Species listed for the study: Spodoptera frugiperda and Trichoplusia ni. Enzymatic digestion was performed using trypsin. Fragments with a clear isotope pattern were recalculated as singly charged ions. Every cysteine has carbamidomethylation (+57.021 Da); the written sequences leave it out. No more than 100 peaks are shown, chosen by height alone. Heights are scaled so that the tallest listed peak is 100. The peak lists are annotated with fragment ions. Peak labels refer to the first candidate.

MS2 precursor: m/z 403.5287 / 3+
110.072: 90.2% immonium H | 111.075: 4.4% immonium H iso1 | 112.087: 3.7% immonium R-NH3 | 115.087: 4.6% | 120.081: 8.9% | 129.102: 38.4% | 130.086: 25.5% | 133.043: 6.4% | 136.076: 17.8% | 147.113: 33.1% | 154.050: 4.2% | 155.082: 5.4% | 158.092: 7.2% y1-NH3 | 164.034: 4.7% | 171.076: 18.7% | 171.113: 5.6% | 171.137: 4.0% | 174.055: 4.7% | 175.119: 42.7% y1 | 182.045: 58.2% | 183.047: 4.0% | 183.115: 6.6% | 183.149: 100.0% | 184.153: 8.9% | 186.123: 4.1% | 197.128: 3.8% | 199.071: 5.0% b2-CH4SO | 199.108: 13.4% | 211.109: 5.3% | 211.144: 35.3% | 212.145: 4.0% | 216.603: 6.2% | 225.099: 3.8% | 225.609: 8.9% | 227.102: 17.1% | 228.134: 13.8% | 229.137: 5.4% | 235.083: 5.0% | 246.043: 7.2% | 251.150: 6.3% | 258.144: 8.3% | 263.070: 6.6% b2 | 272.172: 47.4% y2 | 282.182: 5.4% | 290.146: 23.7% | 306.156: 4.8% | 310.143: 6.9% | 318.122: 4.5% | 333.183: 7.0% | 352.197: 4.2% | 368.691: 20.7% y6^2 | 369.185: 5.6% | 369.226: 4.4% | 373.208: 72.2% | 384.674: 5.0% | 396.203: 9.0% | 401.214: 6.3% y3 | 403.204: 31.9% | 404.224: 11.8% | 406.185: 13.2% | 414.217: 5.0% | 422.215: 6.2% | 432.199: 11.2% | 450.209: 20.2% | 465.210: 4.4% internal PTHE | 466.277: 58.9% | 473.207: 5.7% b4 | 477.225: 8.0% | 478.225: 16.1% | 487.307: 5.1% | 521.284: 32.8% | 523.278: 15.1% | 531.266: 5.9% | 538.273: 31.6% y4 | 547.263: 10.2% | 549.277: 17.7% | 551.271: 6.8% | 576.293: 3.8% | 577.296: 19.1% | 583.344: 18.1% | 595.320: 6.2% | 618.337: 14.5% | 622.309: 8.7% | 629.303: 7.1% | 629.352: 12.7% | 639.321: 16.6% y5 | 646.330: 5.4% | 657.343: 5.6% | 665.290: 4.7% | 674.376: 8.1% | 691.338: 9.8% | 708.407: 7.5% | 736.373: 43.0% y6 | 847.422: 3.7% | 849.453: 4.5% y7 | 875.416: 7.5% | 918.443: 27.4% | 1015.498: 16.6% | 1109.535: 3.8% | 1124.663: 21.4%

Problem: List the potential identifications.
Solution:
1) DM(ox)PLPTHEPR: very strong

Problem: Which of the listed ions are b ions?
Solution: b2 and b4.

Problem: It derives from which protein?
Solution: Serine/threonine-protein kinase TOR (SFRICE_000979, A0A2H1WT31, Spodoptera frugiperda), residues 1644 to 1653; the same sequence is also encoded elsewhere (other genes: 1).

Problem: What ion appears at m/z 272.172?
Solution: m/z: 272.172 | Ion: y2 | Description: the last 2 residues (PR), charge 1+